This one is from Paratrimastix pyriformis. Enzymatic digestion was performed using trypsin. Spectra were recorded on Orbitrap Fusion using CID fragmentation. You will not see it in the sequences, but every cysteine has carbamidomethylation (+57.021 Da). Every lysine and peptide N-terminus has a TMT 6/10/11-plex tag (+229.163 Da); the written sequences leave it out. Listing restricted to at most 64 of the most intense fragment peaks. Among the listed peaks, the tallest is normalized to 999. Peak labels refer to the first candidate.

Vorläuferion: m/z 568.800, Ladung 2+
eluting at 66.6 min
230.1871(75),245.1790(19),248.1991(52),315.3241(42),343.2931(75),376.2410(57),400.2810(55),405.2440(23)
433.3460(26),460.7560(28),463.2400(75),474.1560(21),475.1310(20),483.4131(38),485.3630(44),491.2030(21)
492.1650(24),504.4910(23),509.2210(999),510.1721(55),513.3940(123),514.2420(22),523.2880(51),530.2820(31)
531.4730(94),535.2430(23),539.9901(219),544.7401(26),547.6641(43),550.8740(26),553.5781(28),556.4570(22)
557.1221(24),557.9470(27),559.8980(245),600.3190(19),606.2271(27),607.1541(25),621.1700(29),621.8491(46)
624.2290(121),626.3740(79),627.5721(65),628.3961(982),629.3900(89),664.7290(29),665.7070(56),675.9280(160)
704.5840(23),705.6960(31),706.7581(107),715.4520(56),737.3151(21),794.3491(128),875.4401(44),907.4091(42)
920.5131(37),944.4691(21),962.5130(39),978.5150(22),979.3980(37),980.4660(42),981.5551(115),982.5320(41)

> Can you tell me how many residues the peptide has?
Number of residues: 8.

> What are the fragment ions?
mz,ion
400.2810,b2
485.3630,a3
491.2030,y4-H2O
509.2210,y4
606.2271,y5-H2O
624.2290,y5
628.3961,b4
629.3900,b4 M+1
715.4520,b5
737.3151,y6
794.3491,y7
875.4401,b6
944.4691,b7-H2O
962.5130,b7

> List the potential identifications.
#1 LGLN(+0.98)SCSR - confident

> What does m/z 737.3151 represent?
Peak m/z 737.3151 -> y6: the last 6 residues (LNSCSR), charge 1+.